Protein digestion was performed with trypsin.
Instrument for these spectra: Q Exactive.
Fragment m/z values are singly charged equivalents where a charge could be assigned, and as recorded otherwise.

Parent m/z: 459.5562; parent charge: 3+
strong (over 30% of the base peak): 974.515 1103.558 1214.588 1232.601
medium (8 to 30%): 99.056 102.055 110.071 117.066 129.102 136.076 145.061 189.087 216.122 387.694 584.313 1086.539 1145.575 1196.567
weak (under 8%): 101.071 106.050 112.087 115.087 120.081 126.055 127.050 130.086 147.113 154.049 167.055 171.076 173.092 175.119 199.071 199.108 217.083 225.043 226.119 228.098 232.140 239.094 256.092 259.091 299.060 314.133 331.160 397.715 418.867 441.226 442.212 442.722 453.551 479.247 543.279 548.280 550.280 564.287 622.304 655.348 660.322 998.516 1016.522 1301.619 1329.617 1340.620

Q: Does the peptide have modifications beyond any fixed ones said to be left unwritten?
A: No modifications to list.

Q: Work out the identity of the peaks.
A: 106.050 = y1 +S, 331.160 = y3 +PQ, 584.313 = y5 +PR, 655.348 = y6 +A, 974.515 = y8 +YR, 1103.558 = y9 +E, 1232.601 = y10 +E, 660.322 = y11^2 +S, 145.061 = b2 +GS, 217.083 = y2-NH3, 314.133 = y3-NH3, 397.715 = y7-NH3^2, 479.247 = y8-NH3^2, 1086.539 = y9-NH3, 543.279 = y9-H2O^2, 1214.588 = y10-H2O, 1301.619 = y11-H2O, 127.050 = b2-H2O, 256.092 = b3-H2O, 117.066 = a2, 453.551 = p-H2O^3, 226.119 = internal PQ, 259.091 = internal EE, 101.071 = immonium Q, 102.055 = immonium E, 112.087 = immonium R-NH3, 136.076 = immonium Y

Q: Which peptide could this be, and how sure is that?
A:
#1 GSEEYRAPRPQS - confident, 99%

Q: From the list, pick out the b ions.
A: b2.